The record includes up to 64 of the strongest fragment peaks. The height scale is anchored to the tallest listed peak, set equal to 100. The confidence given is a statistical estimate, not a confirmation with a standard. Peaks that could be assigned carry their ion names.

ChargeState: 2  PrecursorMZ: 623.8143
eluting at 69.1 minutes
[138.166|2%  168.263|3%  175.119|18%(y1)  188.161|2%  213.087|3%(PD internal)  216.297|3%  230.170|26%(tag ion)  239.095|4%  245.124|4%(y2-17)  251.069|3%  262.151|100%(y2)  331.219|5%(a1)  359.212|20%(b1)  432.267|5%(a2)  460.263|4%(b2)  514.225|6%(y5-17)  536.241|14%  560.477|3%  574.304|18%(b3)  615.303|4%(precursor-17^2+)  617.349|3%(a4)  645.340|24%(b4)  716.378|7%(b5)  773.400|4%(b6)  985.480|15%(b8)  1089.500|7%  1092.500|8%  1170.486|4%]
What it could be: {"[TMT6plex]-ETNAAGPDSR": 0.99}
Modifications: a TMT 6/10/11-plex tag on the N-terminus
Formula: C47[13C]4H84N15[15N]O20
Calculated mass: 1245.6152 Da
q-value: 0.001
From protein: Selenocysteine insertion sequence-binding protein 2-like (SECISBP2L, Q93073)
Measured neutral mass: 1245.614 Da

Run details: The biological material was derived from Homo sapiens. Recorded for this sample: material: lung tissue; clinical group: never-smoker lung adenocarcinoma without EGFR or ALK alteration; extract: tryptic peptides, high-pH reversed-phase fraction, global proteome; fraction: 23. Digestion protease: trypsin. The spectra come from Q Exactive, and fragmentation was by HCD.